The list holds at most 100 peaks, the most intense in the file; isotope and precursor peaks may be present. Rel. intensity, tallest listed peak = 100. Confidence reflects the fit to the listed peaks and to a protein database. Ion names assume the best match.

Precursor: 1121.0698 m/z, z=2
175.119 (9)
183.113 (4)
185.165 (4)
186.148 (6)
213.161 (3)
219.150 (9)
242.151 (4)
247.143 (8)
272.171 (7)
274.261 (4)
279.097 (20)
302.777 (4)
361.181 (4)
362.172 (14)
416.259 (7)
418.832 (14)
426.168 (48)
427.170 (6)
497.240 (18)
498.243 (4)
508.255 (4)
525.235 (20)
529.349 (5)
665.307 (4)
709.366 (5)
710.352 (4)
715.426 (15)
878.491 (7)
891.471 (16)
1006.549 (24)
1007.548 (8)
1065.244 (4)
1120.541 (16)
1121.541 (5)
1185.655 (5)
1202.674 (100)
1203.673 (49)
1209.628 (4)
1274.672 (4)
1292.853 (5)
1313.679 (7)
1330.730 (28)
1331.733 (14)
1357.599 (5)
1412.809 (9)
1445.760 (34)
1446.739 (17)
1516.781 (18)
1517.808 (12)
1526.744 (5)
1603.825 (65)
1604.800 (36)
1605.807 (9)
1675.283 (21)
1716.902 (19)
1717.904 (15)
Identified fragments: 175.12 [y1], 416.26 [y3], 529.35 [y4], 715.43 [y5], 878.49 [y6], 1006.55 [y8], 1202.67 [y10], 1330.73 [y11], 1445.76 [y12], 1516.78 [y13], 1603.83 [y14], 1716.90 [y15], 279.10 [b2], 426.17 [b3], 525.24 [b4], 1185.66 [y10-NH3], 497.24 [a4], 185.17 [int. VI-CO], 213.16 [int. VI], 219.15 [int. FV-CO], 242.15 [int. IQ], 247.14 [int. FV], 362.17 [int. DFV], 427.17 [b3 13C], 498.24 [a4 13C], 1007.55 [y8 13C], 1203.67 [y10 13C], 1331.73 [y11 13C], 1717.90 [y15 13C]
Candidates, best first:
1) YDFVISADQPVGAYWIQLR: almost certain, 99%
Molecular formula: C106H153N25O29 | Theoretical neutral mass: 2240.1266 Da | Precursor error: -0.7 ppm | Backbone bonds with an ion: 14 of 18 | Source protein: Straw, isoform E (stw, A1Z6F4) | Taxon: Drosophila melanogaster | Residues whose order the peaks leave open: Y1-D2, P10-V11, G12-A13, Q17-L18

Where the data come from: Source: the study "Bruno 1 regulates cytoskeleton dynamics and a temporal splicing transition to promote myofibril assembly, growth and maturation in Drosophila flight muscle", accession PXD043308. Organism of origin: Drosophila melanogaster. The sample: material: flight muscle. The digestion used trypsin. Run on Q Exactive HF, fragmented with HCD.